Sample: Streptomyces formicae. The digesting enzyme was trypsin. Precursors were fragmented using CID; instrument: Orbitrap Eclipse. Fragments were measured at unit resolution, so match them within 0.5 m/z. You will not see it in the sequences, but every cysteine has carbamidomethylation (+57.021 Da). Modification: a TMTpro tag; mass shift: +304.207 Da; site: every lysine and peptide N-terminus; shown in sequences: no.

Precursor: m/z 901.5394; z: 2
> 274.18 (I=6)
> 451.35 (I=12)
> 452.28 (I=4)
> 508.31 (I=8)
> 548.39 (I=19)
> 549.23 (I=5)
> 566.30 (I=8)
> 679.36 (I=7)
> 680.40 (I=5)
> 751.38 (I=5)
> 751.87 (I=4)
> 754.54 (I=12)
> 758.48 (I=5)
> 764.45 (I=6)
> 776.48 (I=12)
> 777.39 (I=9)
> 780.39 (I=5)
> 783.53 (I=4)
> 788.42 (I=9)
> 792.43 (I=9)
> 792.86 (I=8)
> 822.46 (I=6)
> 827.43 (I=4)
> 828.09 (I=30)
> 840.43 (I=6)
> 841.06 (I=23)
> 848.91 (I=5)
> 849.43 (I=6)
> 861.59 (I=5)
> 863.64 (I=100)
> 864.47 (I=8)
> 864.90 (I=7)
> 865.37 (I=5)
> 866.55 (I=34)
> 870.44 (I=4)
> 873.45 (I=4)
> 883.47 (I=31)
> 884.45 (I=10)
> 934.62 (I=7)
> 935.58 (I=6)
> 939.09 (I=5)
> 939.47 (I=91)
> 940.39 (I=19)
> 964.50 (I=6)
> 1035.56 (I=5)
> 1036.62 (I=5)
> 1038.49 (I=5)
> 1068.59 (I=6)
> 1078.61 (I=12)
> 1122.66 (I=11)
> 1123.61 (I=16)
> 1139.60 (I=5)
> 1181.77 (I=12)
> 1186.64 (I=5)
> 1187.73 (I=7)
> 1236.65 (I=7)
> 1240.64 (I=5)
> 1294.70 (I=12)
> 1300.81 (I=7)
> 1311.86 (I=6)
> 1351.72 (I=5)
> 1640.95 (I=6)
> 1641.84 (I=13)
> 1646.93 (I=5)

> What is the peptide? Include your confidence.
WATLYELLGK
Est. probability: 0.99
Lower-ranked matches: none

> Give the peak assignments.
{"451.35": "y1", "508.31": "y2", "863.64": "y5", "1139.60": "y7", "1240.64": "y8", "1311.86": "y9", "776.48": "b4", "939.47": "b5", "1068.59": "b6", "1181.77": "b7", "1294.70": "b8", "1351.72": "b9", "1122.66": "y7-NH3", "758.48": "b4-H2O", "452.28": "y1 M+1", "864.47": "y5 M+1", "940.39": "b5 M+1"}

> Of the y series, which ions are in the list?
y1, y2, y5, y7, y8 and y9.

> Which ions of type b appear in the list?
b4, b5, b6, b7, b8 and b9.

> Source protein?
Phenylalanine-4-hydroxylase (KY5_0293, A0A291Q0Q3), residues 176 to 185.